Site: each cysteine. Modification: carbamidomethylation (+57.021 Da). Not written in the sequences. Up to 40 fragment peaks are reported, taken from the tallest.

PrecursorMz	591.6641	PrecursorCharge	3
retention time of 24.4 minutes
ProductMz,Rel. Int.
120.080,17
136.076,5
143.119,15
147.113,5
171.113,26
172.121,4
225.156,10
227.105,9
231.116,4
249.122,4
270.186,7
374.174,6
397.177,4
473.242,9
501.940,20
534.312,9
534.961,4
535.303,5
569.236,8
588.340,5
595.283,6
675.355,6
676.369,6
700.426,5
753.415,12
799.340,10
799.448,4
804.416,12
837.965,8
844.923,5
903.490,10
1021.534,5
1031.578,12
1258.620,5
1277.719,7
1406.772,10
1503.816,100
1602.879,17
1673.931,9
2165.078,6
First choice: VAVPEFVKVESGDGLVK (near certain, 99%)
Precursor error: -0.9 ppm
Share of listed intensity explained: 71%
Bonds covered: 11 of 16
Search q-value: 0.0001
Stretches of unproven order: F6-V7, G12-V16
Fragment ions: F immonium at 120.080, a2 at 143.119, y1 at 147.113, b2 at 171.113, internal PE at 227.105, b3 at 270.186, internal PEF at 374.174, internal VPEF at 473.242, y14^3+ at 501.940, y6 at 588.340, y7 at 675.355, y8 at 804.416, y9 at 903.490, y10 at 1031.578, y12 at 1277.719, y13 at 1406.772, y14 at 1503.816, y15 at 1602.879, y16 at 1673.931

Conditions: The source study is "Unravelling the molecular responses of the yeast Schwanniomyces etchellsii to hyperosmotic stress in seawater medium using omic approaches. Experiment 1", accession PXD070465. Experimental condition: organism: Schwanniomyces etchellsii; strain: CECT 11406; material: yeast cells. Peptides were produced with trypsin as the protease. The experiment used TripleTOF 6600+ as its mass spectrometer.